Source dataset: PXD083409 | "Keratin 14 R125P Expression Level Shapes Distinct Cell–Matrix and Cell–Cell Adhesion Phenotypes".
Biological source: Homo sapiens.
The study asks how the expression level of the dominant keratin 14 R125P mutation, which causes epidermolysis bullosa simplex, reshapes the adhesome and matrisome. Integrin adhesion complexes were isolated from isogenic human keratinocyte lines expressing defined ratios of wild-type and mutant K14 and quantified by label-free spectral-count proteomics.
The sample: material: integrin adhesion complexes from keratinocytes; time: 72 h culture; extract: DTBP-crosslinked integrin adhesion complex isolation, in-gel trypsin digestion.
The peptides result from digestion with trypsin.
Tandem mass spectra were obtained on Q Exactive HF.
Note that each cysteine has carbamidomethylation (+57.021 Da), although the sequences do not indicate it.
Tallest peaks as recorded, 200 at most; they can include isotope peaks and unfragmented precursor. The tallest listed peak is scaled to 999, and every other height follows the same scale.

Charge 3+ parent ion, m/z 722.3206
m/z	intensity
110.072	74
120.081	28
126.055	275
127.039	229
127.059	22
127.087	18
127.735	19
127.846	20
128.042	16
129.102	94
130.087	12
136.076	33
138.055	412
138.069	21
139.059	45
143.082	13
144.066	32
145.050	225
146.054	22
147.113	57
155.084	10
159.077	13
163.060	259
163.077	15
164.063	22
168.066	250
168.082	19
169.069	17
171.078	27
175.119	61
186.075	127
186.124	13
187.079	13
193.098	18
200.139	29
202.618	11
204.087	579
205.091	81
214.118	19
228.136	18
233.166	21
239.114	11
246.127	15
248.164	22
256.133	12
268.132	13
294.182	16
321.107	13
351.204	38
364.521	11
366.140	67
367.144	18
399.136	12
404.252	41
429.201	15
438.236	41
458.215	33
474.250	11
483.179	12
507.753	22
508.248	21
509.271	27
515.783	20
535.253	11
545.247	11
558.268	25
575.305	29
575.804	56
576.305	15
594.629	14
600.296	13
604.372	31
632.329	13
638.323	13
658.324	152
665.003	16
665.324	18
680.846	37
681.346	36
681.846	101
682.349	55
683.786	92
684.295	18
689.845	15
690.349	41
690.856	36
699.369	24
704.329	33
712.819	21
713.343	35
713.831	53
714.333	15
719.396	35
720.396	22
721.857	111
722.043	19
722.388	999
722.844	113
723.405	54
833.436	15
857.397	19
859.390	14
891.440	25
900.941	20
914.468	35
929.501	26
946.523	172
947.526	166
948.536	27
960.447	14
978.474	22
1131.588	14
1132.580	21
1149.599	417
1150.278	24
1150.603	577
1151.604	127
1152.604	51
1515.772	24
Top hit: LN(+1216.42)DTVGVTK at M+2 90%
Modifications: an N-glycan of composition HexNAc2Hex5 on N2 | Elemental formula: C86H147N13O50 | Backbone bonds with an ion: 7 of 8 | Source protein: Laminin subunit alpha-3 (LAMA3, Q16787) | Residues: 2750-2758 | Protein's organism: Homo sapiens | Precursor neutral mass: 2163.940 Da (M+2 peak)
Assigned peaks:
y1 147.113
y2 248.164
y4 404.252
y6 604.372
y7 719.396
y8 833.436
b2 228.136
b6 600.296
b7 699.369
y1-H2O 129.102
y1-NH3 130.087
a2 200.139
HexNAc fragment oxonium 138.055
HexNAc fragment oxonium 144.066
HexNAc-2H2O oxonium 168.066
HexNAc-H2O oxonium 186.075
HexNAc oxonium 204.087
HexHexNAc oxonium 366.140
Y1 2+ 575.305
Y0 946.523
Y1 1149.599
HexNAc fragment oxonium iso1 139.059
HexNAc-2H2O oxonium iso1 169.069
HexNAc-H2O oxonium iso1 187.079
HexNAc oxonium iso1 205.091
HexHexNAc oxonium iso1 367.144
Y1 2+ iso1 575.804
Y1 2+ iso2 576.305
y7 iso1 720.396
Y0 iso1 947.526
Y0 iso2 948.536
Y1 iso1 1150.603
Y1 iso2 1151.604
Y1 iso3 1152.604